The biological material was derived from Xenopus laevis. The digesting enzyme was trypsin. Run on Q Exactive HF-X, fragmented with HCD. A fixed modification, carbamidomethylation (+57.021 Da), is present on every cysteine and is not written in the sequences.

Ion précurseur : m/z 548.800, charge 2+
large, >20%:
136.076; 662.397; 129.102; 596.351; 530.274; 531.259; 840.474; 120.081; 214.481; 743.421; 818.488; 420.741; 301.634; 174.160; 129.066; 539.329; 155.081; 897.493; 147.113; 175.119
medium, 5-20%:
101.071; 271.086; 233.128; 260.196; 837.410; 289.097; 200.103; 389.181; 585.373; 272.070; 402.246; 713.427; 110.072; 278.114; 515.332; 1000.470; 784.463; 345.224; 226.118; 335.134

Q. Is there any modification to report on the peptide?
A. No, none to report.

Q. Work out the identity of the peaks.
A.
175.12: y1
539.33: y5
596.35: y6
743.42: y7
840.47: y8
420.74: y8^2
897.49: y9
129.07: b2
200.10: b3
101.07: a2
226.12: internal-AGP
120.08: F immonium

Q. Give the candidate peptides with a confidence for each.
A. GAAGPFGPLGPR
Confidence: 0.99